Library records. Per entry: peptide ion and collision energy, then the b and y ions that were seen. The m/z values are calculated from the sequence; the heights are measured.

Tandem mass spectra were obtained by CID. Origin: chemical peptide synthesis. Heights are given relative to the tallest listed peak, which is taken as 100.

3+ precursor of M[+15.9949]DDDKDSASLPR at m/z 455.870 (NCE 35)
[136.589,2] y_2++ / [175.119,6] y_1 / [236.648,11] y_4++ / [263.070,11] b_2 / [272.172,48] y_2 / [315.682,2] y_6++ /
[368.626,7] b_6++ / [373.196,2] y_7++ / [378.097,9] b_3 / [385.256,26] y_3 / [412.142,20] b_7++ / [437.243,31] y_8++ /
[447.661,31] b_8++ / [472.288,100] y_4 / [491.177,9] b_9++ / [494.757,17] y_9++ / [543.325,50] y_5 / [547.719,7] b_10++ /
[552.270,37] y_10++ / [596.245,6] b_11++ / [609.784,33] y_11++ / [621.218,4] b_5 / [630.357,7] y_6 / [736.245,7] b_6 /
[823.277,6] b_7 / [894.315,6] b_8 / [981.347,2] b_9

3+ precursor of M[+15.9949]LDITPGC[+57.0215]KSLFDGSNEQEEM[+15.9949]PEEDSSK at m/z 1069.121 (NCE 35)
[376.154,4] b_3 / [436.204,5] y_4 / [489.238,6] b_4 / [534.214,2] y_9++ / [565.246,4] y_5 / [590.285,13] b_5 /
[662.764,2] y_11++ / [687.338,2] b_6 / [690.339,3] b_12++ / [694.289,2] y_6 / [727.285,3] y_12++ / [744.360,2] b_7 /
[747.852,3] b_13++ / [784.307,3] y_13++ / [791.342,75] y_7 / [819.879,2] b_15++ / [827.823,3] y_14++ / [856.334,6] y_15++ /
[876.900,5] b_16++ / [904.390,8] b_8 / [913.847,5] y_16++ / [938.377,28] y_8 / [941.422,18] b_17++ / [987.381,13] y_17++ /
[1005.451,23] b_18++ / [1032.485,10] b_9 / [1043.923,5] y_18++ / [1119.517,4] b_10 / [1134.493,17] b_20++ / [1151.487,2] y_20++ /
[1196.462,13] y_10 / [1208.011,36] b_21++ / [1231.502,2] y_21++ / [1232.601,6] b_11 / [1256.537,2] b_22++ / [1260.013,7] y_22++ /
[1308.539,100] y_23++ / [1321.059,6] b_23++ / [1324.521,11] y_11 / [1359.063,54] y_24++ / [1379.670,8] b_12 / [1385.580,6] b_24++ /
[1415.605,21] y_25++ / [1443.094,4] b_25++ / [1453.563,4] y_12 / [1473.119,25] y_26++ / [1486.609,4] b_26++ / [1494.697,9] b_13 /
[1530.126,2] b_27++ / [1551.718,2] b_14 / [1567.606,3] y_13 / [1638.750,2] b_15 / [1654.638,1] y_14 / [1711.660,7] y_15 /
[1826.687,3] y_16 / [1881.836,2] b_17

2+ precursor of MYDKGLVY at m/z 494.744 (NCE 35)
[182.081,43] y_1 / [281.150,10] y_2 / [295.111,15] b_2 / [404.207,11] b_7++ / [410.138,3] b_3 / [451.255,12] y_4 /
[538.233,2] b_4 / [579.350,3] y_5 / [694.377,57] y_6 / [708.339,18] b_6 / [807.407,100] b_7 / [857.440,28] y_7

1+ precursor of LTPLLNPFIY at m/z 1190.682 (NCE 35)
[425.276,2] b_4 / [538.360,4] b_5 / [539.286,21] y_4 / [652.403,26] b_6 / [653.329,16] y_5 / [749.456,2] b_7 /
[766.413,4] y_6 / [879.497,12] y_7 / [896.524,17] b_8 / [976.550,72] y_8 / [1009.608,100] b_9

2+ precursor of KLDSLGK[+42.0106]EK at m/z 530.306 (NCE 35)
[242.186,7] b_2 / [276.155,3] y_2 / [357.213,21] b_3 / [444.245,3] b_4 / [446.261,4] y_3 / [457.253,2] b_8++ /
[466.258,2] y_8++ / [503.282,34] y_4 / [557.329,8] b_5 / [614.351,2] b_6 / [616.366,13] y_5 / [703.398,54] y_6 /
[784.456,9] b_7 / [818.425,100] y_7 / [913.499,21] b_8 / [931.509,87] y_8